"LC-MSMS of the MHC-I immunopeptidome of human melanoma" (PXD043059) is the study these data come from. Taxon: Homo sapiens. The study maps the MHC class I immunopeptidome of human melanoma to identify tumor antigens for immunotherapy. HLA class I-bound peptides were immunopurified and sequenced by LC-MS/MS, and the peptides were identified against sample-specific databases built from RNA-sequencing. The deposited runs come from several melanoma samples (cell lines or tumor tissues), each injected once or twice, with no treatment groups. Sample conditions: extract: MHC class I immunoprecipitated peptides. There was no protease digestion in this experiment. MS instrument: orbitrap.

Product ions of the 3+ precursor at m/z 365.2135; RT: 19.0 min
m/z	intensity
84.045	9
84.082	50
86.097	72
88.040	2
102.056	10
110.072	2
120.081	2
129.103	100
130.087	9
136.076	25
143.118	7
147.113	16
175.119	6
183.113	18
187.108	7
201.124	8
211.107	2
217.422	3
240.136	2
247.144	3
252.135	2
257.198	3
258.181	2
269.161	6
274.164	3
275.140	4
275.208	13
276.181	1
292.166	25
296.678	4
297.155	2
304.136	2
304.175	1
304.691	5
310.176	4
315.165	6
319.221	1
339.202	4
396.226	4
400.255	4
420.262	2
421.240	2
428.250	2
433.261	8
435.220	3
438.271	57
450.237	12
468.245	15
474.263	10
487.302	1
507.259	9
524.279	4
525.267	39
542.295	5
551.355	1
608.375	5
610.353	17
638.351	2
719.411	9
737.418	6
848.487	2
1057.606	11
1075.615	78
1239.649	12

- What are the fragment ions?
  [(147.113, "y1 +K"), (275.208, "y2 +K"), (438.271, "y3 +Y"), (551.355, "y4 +I"), (276.181, "y4^2"), (315.165, "b3 +KEG"), (428.250, "b4 +L"), (474.263, "b8^2"), (129.103, "y1-H2O"), (130.087, "y1-NH3"), (257.198, "y2-H2O"), (258.181, "y2-NH3"), (420.262, "y3-H2O"), (421.240, "y3-NH3"), (240.136, "b2-H2O"), (297.155, "b3-H2O"), (525.267, "b5-H2O"), (638.351, "b6-H2O"), (400.255, "a4"), (84.045, "E-H2O immonium"), (84.082, "K-NH3 immonium"), (86.097, "L/I immonium"), (88.040, "D immonium"), (102.056, "E immonium"), (136.076, "Y immonium")]

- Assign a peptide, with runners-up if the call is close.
  #1 KEGLDIYKK (prob. 0.90)
#2 EKGLDIYKK (prob. 0.05)

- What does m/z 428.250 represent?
  Identity of m/z 428.250: b4 - the first 4 residues (KEGL), charge 1+.

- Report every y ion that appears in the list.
  y1, y2, y3 and y4.

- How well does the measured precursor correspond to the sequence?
  Calculation gives m/z 365.2132, hence an error of +0.7 ppm.